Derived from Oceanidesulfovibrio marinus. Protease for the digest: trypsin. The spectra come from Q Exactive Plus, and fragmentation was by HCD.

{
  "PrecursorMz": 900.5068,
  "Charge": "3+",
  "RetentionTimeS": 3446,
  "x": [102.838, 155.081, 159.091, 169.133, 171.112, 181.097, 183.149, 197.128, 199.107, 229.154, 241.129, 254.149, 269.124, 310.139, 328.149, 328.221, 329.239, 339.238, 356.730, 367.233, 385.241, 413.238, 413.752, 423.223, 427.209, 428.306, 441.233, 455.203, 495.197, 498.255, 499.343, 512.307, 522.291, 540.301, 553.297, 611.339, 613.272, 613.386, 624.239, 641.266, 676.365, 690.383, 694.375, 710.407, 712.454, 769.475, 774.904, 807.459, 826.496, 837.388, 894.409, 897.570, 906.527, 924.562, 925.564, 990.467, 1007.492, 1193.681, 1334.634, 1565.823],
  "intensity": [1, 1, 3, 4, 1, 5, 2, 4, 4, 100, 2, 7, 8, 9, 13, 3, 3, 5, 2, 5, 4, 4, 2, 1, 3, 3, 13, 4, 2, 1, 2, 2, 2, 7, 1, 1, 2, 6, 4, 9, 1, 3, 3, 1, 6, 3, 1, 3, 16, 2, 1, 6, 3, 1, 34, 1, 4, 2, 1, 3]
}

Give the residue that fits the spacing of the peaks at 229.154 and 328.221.
The gap amounts to 99.067; the matching residue is valine (V) at residue mass 99.068.

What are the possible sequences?
(+229.16)-VVANVGGVPGNWGEPVGLPTEIVPL (confident)

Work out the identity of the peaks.
155.081 int. PG, 159.091 immonium W, 169.133 int. VP-CO, 171.112 int. VA, 181.097 int. PT-H2O, 197.128 int. VP, 199.107 int. PT, 229.154 y2, 254.149 int. GVP, 269.124 int. PGN, 310.139 int. PTE-H2O, 328.149 int. PTE, 328.221 y3, 329.239 b1, 367.233 int. PVGL, 428.306 b2, 441.233 int. LPTE, 455.203 int. PGNW, 499.343 b3, 540.301 int. PTEIV, 613.386 b4, 641.266 int. PGNWGE, 712.454 b5, 769.475 b6, 826.496 b7, 897.570 a8, 925.564 b8, 1193.681 b11, 1565.823 b14

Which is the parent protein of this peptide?
DUF4198 domain-containing protein (DQK91_18590, A0A6P1ZCS2), residues 137 to 161.

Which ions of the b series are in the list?
b1, b2, b3, b4, b5, b6, b7, b8, b11 and b14.

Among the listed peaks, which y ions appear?
y2 and y3.